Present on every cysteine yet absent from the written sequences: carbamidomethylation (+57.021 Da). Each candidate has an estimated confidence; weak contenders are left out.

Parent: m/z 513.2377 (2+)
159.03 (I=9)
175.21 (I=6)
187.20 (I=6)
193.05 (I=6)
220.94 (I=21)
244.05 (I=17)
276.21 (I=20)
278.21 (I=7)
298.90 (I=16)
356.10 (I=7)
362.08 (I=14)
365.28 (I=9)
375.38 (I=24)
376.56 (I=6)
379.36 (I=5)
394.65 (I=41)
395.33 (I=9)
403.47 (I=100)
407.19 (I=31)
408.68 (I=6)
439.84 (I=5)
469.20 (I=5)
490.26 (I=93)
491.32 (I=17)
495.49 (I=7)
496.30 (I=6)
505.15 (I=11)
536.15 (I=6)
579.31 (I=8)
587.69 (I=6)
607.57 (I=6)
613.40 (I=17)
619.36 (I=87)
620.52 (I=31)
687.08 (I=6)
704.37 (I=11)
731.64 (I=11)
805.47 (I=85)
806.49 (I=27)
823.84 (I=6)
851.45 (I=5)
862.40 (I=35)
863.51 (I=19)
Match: YGWEDVTR
Estimated probability: 99%
Monoisotopic mass: 1024.4614 Da
Mass error: -0.5 ppm
Bond coverage: 7 of 7
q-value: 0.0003
Taxon: Oryza sativa
Order not fixed by the main ion series: none
Peak labels: 403.47 = y6++, 490.26 = y4, 619.36 = y5, 805.47 = y6, 862.40 = y7, 620.52 = y5 isotope, 407.19 = b3, 806.49 = y6 isotope, 375.38 = y3, 276.21 = y2, 863.51 = y7 isotope, 491.32 = y4 isotope, 159.03 = W immonium, 175.21 = y1, 536.15 = b4, 376.56 = y3 isotope, 193.05 = a2, 851.45 = b7

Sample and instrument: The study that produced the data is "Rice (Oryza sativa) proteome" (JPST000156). organism=Oryza sativa. The sample: material: undifferentiated cultured cells; extract: tryptic digest. The digestion used trypsin. Data acquired on LTQ Orbitrap. Expect fragment mass errors of up to 0.5 m/z.